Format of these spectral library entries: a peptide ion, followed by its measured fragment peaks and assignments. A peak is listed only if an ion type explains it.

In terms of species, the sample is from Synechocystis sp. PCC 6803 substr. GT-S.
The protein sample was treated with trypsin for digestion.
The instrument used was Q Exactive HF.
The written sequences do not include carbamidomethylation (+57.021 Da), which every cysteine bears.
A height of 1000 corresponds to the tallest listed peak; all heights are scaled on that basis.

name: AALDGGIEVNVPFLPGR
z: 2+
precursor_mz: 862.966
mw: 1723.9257
peakList:
  - [329.192, 720, "y3"]
  - [485.234, 128, "b6"]
  - [570.325, 161, "a7"]
  - [598.319, 148, "b7"]
  - [686.398, 1000, "y6"]
  - [785.468, 112, "y7"]
  - [899.506, 306, "y8"]
  - [998.582, 262, "y9"]
  - [1039.541, 377, "b11"]
  - [1127.622, 481, "y10"]
  - [1354.746, 142, "y13"]
  - [1396.747, 140, "b14"]
  - [1469.768, 108, "y14"]
Confidence: near certain, 99%

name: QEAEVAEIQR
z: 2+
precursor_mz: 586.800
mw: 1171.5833
peakList:
  - [84.045, 35, "immonium E-H2O"]
  - [86.097, 47, "immonium L/I"]
  - [101.071, 112, "a1"]
  - [102.055, 60, "immonium E"]
  - [175.119, 223, "y1"]
  - [183.078, 34, "int EA-H2O"]
  - [201.087, 273, "int EA"]
  - [230.113, 149, "a2"]
  - [240.097, 73, "b2-H2O"]
  - [241.082, 65, "b2-NH3"]
  - [258.107, 138, "b2"]
  - [300.156, 44, "y5-NH3^2"]
  - [311.134, 39, "b3-H2O"]
  - [312.117, 203, "b3-NH3"]
  - [329.145, 50, "b3"]
  - [416.262, 120, "y3"]
  - [441.160, 206, "b4-NH3"]
  - [540.230, 33, "b5-NH3"]
  - [545.302, 185, "y4"]
  - [577.795, 1000, "prec-H2O^2"]
  - [616.341, 739, "y5"]
  - [715.410, 355, "y6"]
  - [844.443, 171, "y7"]
  - [915.485, 388, "y8"]
Confidence: near certain, 99%

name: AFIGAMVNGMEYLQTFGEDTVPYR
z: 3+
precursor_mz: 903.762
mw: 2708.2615
peakList:
  - [191.118, 91, "a2"]
  - [212.103, 51, "int QT-H2O"]
  - [219.113, 178, "b2"]
  - [221.128, 45, "int TF-CO"]
  - [230.113, 22, "int QT"]
  - [242.150, 64, "int LQ"]
  - [249.122, 27, "int TF"]
  - [260.106, 24, "int GAM"]
  - [332.196, 44, "b3"]
  - [338.182, 21, "y2"]
  - [359.173, 28, "int GAMV"]
  - [389.219, 50, "b4"]
  - [418.208, 52, "y3-NH3"]
  - [432.260, 45, "a5"]
  - [435.234, 1000, "y3"]
  - [460.255, 90, "b5"]
  - [534.305, 111, "y4"]
  - [591.295, 111, "b6"]
  - [635.351, 158, "y5"]
  - [647.806, 31, "y11-H2O^2"]
  - [662.369, 24, "a7"]
  - [690.365, 91, "b7"]
  - [750.377, 170, "y6"]
  - [804.410, 30, "b8"]
  - [861.423, 39, "b9"]
  - [879.419, 131, "y7"]
  - [918.430, 35, "y8-H2O"]
  - [919.414, 35, "y8-NH3"]
  - [936.441, 616, "y8"]
  - [975.441, 20, "b10-NH3"]
  - [992.464, 40, "b10"]
  - [1083.509, 303, "y9"]
  - [1104.486, 30, "b11-NH3"]
  - [1121.511, 123, "b11"]
  - [1166.537, 30, "y10-H2O"]
  - [1184.557, 309, "y10"]
  - [1267.558, 37, "b12-NH3"]
  - [1284.574, 102, "b12"]
  - [1294.605, 64, "y11-H2O"]
  - [1295.596, 102, "y11-NH3"]
  - [1312.616, 143, "y11"]
  - [1380.640, 21, "b13-NH3"]
  - [1397.656, 46, "b13"]
  - [1407.690, 27, "y12-H2O"]
  - [1425.699, 40, "y12"]
  - [1525.715, 20, "b14"]
  - [1571.744, 21, "y13-NH3"]
  - [1588.764, 23, "y13"]
Confidence: near certain, 99%

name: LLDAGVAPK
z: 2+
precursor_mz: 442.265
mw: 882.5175
peakList:
  - [70.066, 148, "immonium P"]
  - [72.081, 156, "immonium V"]
  - [84.082, 74, "immonium K-NH3"]
  - [86.097, 1000, "immonium L/I"]
  - [88.040, 14, "immonium D"]
  - [129.102, 81, "y1-H2O"]
  - [141.102, 14, "int AP-CO"]
  - [147.113, 45, "y1"]
  - [169.098, 14, "int AP"]
  - [171.112, 17, "int VA"]
  - [199.180, 472, "a2"]
  - [227.175, 101, "b2"]
  - [228.136, 18, "int AGV"]
  - [244.165, 171, "y2"]
  - [315.202, 88, "y3"]
  - [342.199, 16, "b3"]
  - [471.292, 42, "y5"]
  - [542.327, 54, "y6"]
  - [657.356, 354, "y7"]
  - [770.437, 72, "y8"]
Confidence: near certain, 99%

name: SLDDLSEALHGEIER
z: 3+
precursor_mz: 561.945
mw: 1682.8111
peakList:
  - [158.093, 19, "y1-NH3"]
  - [173.128, 1000, "a2"]
  - [175.119, 242, "y1"]
  - [201.123, 238, "b2"]
  - [243.134, 38, "int EI"]
  - [288.118, 22, "int SEA"]
  - [304.164, 19, "y2"]
  - [316.151, 42, "b3"]
  - [344.145, 30, "int LDD"]
  - [370.690, 84, "y6^2"]
  - [417.248, 21, "y3"]
  - [427.227, 30, "y7^2"]
  - [431.181, 19, "b4"]
  - [462.748, 16, "y8^2"]
  - [518.266, 30, "y9-H2O^2"]
  - [527.266, 35, "y9^2"]
  - [544.269, 40, "b5"]
  - [570.788, 224, "y10^2"]
  - [603.313, 225, "y5"]
  - [627.330, 103, "y11^2"]
  - [627.830, 117, "y11^2 M+1"]
  - [684.842, 106, "y12^2"]
  - [685.343, 129, "y12^2 M+1"]
  - [733.346, 21, "y13-H2O^2"]
  - [740.367, 246, "y6"]
  - [742.355, 435, "y13^2"]
  - [853.452, 86, "y7"]
  - [924.497, 94, "y8"]
  - [1053.531, 38, "y9"]
  - [1140.564, 40, "y10"]
Confidence: near certain, 99%